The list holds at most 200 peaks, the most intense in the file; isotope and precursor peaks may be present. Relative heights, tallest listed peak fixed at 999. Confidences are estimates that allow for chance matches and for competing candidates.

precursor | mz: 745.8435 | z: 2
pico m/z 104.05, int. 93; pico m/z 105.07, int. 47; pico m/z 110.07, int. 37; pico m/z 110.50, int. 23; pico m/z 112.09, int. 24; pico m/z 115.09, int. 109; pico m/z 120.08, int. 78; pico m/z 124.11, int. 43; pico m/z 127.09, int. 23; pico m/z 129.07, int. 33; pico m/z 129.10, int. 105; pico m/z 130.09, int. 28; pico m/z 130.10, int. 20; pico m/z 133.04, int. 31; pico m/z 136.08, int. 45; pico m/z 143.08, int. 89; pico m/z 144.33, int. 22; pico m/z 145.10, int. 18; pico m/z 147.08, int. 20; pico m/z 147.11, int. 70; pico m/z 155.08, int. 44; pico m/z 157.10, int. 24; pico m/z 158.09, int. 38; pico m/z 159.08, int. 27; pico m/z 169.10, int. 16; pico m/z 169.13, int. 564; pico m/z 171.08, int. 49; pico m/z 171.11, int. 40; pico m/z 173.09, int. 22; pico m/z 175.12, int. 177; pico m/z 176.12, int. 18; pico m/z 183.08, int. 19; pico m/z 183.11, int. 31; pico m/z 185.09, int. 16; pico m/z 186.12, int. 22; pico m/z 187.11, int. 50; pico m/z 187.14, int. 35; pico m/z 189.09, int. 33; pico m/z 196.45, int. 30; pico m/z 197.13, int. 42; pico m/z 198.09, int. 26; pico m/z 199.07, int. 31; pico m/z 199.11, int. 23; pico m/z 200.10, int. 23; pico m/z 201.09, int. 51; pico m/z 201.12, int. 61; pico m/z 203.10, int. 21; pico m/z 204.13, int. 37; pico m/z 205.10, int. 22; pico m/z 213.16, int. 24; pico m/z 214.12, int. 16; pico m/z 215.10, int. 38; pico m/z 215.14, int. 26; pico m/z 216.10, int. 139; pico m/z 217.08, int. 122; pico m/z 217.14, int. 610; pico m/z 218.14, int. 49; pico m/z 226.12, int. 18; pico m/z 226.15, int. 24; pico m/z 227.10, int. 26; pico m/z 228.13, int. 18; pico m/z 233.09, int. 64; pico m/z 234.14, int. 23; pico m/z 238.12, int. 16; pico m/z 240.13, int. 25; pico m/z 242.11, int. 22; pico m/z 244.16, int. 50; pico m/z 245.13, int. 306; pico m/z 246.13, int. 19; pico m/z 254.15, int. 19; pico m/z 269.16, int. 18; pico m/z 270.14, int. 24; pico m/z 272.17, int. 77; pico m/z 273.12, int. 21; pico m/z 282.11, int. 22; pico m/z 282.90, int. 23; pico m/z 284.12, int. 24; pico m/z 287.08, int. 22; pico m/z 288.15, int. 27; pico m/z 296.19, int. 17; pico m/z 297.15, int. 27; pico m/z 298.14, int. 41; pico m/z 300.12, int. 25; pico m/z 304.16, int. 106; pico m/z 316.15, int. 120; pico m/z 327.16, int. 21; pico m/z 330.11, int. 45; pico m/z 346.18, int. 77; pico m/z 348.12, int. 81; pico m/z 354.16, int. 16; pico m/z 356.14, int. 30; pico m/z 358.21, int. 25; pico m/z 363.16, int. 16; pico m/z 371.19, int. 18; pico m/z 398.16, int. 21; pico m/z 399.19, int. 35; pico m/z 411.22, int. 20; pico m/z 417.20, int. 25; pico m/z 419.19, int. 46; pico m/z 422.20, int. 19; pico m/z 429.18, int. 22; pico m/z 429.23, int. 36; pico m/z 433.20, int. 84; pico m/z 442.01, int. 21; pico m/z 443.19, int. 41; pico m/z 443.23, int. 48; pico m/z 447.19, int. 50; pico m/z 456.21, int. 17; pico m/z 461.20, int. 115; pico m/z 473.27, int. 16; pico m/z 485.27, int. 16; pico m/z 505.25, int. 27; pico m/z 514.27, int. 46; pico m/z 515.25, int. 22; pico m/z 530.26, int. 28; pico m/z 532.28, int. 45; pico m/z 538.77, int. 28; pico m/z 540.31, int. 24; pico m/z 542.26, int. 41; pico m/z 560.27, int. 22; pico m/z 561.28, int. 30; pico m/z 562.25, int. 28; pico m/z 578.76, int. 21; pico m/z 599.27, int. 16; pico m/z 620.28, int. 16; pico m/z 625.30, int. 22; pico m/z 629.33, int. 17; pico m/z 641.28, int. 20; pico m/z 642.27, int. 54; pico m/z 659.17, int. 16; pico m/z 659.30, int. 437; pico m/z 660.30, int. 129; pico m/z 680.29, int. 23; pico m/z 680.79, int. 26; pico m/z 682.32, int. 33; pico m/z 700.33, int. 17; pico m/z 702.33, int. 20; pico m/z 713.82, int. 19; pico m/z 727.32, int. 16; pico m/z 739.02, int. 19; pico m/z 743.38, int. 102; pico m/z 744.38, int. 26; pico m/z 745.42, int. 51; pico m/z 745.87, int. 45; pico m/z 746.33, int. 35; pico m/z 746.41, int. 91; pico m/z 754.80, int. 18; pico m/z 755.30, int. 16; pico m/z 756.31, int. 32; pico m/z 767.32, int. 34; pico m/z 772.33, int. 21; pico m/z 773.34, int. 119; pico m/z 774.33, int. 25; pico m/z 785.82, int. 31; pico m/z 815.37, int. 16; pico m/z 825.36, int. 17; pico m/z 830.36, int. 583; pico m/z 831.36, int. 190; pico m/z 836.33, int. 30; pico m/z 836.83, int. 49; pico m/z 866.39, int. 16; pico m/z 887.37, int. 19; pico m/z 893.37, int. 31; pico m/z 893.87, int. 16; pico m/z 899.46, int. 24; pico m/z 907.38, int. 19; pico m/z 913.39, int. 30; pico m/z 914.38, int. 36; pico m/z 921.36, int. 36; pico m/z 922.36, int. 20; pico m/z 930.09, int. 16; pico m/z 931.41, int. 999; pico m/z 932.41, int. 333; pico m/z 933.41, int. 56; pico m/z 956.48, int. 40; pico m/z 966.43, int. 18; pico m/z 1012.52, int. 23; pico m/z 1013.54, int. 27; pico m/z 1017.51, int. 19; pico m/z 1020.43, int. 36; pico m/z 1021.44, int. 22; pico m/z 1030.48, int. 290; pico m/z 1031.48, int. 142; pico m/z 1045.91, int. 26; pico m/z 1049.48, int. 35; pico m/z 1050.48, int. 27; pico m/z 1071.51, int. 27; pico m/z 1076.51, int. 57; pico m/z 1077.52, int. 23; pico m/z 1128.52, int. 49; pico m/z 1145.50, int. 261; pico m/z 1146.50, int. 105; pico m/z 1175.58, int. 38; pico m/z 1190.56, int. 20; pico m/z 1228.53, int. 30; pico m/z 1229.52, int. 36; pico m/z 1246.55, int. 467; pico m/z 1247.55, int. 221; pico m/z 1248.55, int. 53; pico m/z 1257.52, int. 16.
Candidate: LMTDVTGNPEEER
Probability: 99%
Also possible: none found
Molecular formula: C60H99N17O25S | Calculated monoisotopic mass: 1489.6719 Da | Precursor mass error: +0.4 ppm | Share of listed intensity explained: 61% | Backbone bonds with an ion: 11 of 12 | From protein: SWI/SNF related BAF chromatin remodeling complex subunit D2 (SMARCD2, A0A671UHL1) | Residues whose order the peaks leave open: L1-M2
Peak labels: {"104.05": "M immonium", "112.09": "R-NH3 immonium", "158.09": "y1-NH3", "159.08": "int. TG", "175.12": "y1", "176.12": "y1 M+1", "183.11": "int. VT-H2O", "187.11": "int. DV-CO", "189.09": "int. TD-CO", "199.07": "int. TD-H2O", "199.11": "int. PE-CO", "201.12": "int. VT", "205.10": "int. MT-CO", "215.10": "int. DV", "217.08": "int. TD", "217.14": "a2", "218.14": "a2 M+1", "227.10": "int. PE", "233.09": "int. MT", "245.13": "b2", "273.12": "int. TGN", "298.14": "int. TDV-H2O", "304.16": "y2", "316.15": "int. TDV", "330.11": "int. MTD-H2O", "346.18": "b3", "348.12": "int. MTD", "356.14": "int. PEE", "398.16": "int. GNPE", "417.20": "int. TDVT", "433.20": "y3", "443.19": "b4-H2O", "447.19": "int. MTDV", "461.20": "b4", "532.28": "a5", "542.26": "b5-H2O", "560.27": "b5", "562.25": "y4", "641.28": "y5-H2O", "642.27": "y5-NH3", "659.30": "y5", "660.30": "y5 M+1", "680.29": "y12-H2O^2", "680.79": "y12-NH3^2", "700.33": "b7-H2O", "756.31": "y6-NH3", "773.34": "y6", "774.33": "y6 M+1", "830.36": "y7", "831.36": "y7 M+1", "913.39": "y8-H2O", "914.38": "y8-NH3", "931.41": "y8", "932.41": "y8 M+1", "933.41": "y8 M+2", "1030.48": "y9", "1031.48": "y9 M+1", "1145.50": "y10", "1146.50": "y10 M+1", "1228.53": "y11-H2O", "1229.52": "y11-NH3", "1246.55": "y11", "1247.55": "y11 M+1", "1248.55": "y11 M+2"}

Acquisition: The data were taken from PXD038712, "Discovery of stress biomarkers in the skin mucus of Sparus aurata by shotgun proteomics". Sample origin: Sparus aurata. Recorded for this sample: material: skin mucus; treatment: hypoxia. Proteins were cut into peptides with trypsin. Instrument of acquisition: Q Exactive.